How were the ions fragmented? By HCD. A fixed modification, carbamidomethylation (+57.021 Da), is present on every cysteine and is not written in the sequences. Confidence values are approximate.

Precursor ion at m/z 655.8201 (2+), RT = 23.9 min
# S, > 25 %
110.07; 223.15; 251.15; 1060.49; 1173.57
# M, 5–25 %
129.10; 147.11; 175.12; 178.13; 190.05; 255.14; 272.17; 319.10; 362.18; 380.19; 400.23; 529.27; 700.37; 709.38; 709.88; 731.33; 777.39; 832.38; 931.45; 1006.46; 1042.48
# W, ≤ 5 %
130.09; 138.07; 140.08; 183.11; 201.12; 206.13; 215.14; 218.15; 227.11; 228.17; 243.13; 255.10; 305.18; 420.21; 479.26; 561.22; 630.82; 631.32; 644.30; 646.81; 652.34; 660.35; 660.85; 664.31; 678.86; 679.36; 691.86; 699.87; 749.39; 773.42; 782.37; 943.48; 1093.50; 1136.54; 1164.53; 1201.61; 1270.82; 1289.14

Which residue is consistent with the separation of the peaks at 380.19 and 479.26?
A residue mass of 99.07, that of valine (V), matches the observed gap of 99.07.

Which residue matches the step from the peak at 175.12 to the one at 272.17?
A gap of 97.05 fits proline (P), residue mass 97.05.

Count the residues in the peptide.
Residues: 11.

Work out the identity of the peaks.
110.07 is imm(H), 175.12 is y1, 183.11 is int. VT-H2O, 201.12 is int. VT, 215.14 is int. IE-CO, 223.15 is a2, 243.13 is int. IE, 251.15 is b2, 255.14 is y2-NH3, 272.17 is y2, 362.18 is b3-H2O, 380.19 is b3, 400.23 is y3, 479.26 is b4, 529.27 is y4, 644.30 is y5, 646.81 is parent-H2O 2+, 731.33 is y6, 782.37 is b7, 832.38 is y7, 931.45 is y8, 1042.48 is y9-H2O, 1060.49 is y9, 1173.57 is y10

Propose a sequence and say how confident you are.
* HIEVTSDEQPR | 0.99

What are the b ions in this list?
b2, b3, b4 and b7.

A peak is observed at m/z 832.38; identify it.
m/z 832.38 = y7; the last 7 residues (TSDEQPR), charge 1+.

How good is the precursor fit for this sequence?
The theoretical value, m/z 655.8204, yields a relative error of -0.5 ppm.